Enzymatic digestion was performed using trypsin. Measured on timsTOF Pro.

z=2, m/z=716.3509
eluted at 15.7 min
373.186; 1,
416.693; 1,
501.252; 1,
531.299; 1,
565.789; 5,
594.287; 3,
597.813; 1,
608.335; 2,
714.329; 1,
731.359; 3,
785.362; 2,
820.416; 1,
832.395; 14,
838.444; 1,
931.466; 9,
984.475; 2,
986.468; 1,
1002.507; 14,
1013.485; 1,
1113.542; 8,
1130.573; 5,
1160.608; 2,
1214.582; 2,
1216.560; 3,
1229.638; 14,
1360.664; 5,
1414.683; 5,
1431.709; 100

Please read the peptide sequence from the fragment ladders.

The precursor at m/z 716.3509 with charge 2+ has a neutral mass of 1430.687 Da.

With water plus a proton (19.018) as the starting point, the y ladder from the C-terminus reads:
y ion 594.287: +575.269 = a gap that this step does not resolve
y ion 731.359: +137.072 = H
y ion 832.395: +101.036 = T
y ion 931.466: +99.071 = V
y ion 1002.507: +71.041 = A
y ion 1130.573: +128.066 = Q
y ion 1229.638: +99.065 = V
y ion 1360.664: +131.026 = M
Difference between MH+ and the last y ion: 71.03 = A

The b ions, taken from the N-terminus, build up from a proton (1.007):
b ion 501.252: +500.245 = a gap that this step does not resolve
b ion 838.444: +337.192 = a gap that this step does not resolve
b ion 1214.582: +376.138 = a gap that this step does not resolve
Subtract the last b ion from the whole peptide (MH+, less water): 199.10 = a gap that may be A + Q (this step gives no order)

The steps fix AMVQAVTH[gap 376.138][gap 199.10], where a mass stands for residues that they leave open.

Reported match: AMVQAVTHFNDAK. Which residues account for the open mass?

FND weighs 376.138, for the gap of 376.138.
AK weighs 199.132, for the gap of 199.10.
Calculated mass 1430.698 Da; observed 1430.687 Da.

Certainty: highly likely, 90%
Peak annotations: parent (1431.71), y9 (1002.51), y7 (832.40), y11 (1229.64), y8 (931.47), y10-NH3 (1113.54), y10++ (565.79), y10 (1130.57), y12 (1360.66), y5 (594.29), y6 (731.36), b11 (1214.58), y9-H2O (984.48), y6-NH3 (714.33), b8-H2O (820.42), b5 (501.25), b8 (838.44), y7++ (416.69)